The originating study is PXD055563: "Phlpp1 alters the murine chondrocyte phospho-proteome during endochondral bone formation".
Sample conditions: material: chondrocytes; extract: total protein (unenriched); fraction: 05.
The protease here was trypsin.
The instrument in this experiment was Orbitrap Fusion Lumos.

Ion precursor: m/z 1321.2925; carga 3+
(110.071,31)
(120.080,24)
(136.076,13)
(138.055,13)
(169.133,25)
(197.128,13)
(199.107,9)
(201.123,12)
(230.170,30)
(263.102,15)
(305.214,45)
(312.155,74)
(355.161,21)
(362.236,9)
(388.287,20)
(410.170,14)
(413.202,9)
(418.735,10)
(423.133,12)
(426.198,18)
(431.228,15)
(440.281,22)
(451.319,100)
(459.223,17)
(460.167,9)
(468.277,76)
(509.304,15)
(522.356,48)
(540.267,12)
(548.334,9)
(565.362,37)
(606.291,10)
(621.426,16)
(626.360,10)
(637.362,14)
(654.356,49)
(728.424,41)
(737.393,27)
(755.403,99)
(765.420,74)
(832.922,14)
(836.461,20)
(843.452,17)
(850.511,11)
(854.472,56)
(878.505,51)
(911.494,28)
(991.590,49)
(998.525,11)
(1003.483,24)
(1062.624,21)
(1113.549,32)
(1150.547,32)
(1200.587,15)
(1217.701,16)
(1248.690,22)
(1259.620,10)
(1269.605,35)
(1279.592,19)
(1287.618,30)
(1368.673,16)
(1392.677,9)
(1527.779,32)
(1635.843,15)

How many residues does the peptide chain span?
The peptide is 29 residues long.

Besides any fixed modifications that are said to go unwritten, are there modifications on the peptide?
Yes. Modification(s): a TMTpro tag on the N-terminus, carbamidomethylation on C25 and a TMTpro tag on K29.

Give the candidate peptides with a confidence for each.
- (tmtpro)-YWTVGSDSSVTSSSDTPVDFFLEFC(cam)DYNK(tmtpro) [near certain]

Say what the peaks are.
F immonium	120.080
Y immonium	136.076
internal PV-CO	169.133
internal PV	197.128
internal TP	199.107
internal TV	201.123
internal DF	263.102
tag ion	305.214
internal PVD	312.155
internal DFF	410.170
internal DTPV	413.202
internal FC(cam)D	423.133
a1	440.281
y1	451.319
internal PVDF	459.223
b1	468.277
y2-NH3	548.334
y2	565.362
internal PVDFF	606.291
a2	626.360
b2	654.356
y3	728.424
b3-H2O	737.393
b3	755.403
b4-H2O	836.461
y4	843.452
b4	854.472
b5	911.494
b6	998.525
y5	1003.483
b7	1113.549
y6	1150.547
b8	1200.587
a9	1259.620
b9-H2O	1269.605
y7	1279.592
b9	1287.618
b10-H2O	1368.673
y8	1392.677

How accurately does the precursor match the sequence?
Calc. m/z 1321.2918, error +0.5 ppm.